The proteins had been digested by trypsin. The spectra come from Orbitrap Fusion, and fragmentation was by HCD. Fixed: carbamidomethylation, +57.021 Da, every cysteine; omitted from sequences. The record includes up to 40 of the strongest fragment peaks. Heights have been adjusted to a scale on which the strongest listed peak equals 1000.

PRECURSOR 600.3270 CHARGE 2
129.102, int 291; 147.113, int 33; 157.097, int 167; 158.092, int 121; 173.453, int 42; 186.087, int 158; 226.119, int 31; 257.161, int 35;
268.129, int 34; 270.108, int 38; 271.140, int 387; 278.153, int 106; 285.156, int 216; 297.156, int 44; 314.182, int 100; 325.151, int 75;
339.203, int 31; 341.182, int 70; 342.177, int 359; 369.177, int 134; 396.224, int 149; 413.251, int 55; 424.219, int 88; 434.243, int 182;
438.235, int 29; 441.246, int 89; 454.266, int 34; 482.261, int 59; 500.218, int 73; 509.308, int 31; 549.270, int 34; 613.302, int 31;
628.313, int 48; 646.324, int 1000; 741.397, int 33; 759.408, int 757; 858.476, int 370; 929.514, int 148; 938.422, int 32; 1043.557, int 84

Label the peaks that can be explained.
y1 +K at 147.11, y2 +M at 278.15, y4 +GV at 434.24, y5 +D at 549.27, y6 +P at 646.32, y7 +I at 759.41, y8 +V at 858.48, y9 +A at 929.51, y10 +N at 1043.56, b2 +GV at 157.10, b3 +N at 271.14, b4 +A at 342.18, b5 +V at 441.25, y6-H2O at 628.31, y7-H2O at 741.40, b4-NH3 at 325.15, b5-NH3 at 424.22, a2 at 129.10, a4 at 314.18, a5 at 413.25, internal-NA-CO at 158.09, internal-NA at 186.09, internal-PDG at 270.11, internal-VNA at 285.16, internal-PDGV at 369.18, internal-PDGVM at 500.22

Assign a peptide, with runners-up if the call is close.
GVNAVIPDGVMK [confident]

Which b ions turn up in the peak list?
b2, b3, b4 and b5.

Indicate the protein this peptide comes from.
D-lactate dehydrogenase (cytochrome) (SMUL_0787, A0AA86DYV9, Sulfurospirillum multivorans), residues 661 to 672.

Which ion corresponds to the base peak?
m/z 646.324 is due to y6, that is, the last 6 residues (PDGVMK), charge 1+.

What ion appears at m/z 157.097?
m/z 157.097 is b2: the first 2 residues (GV), charge 1+.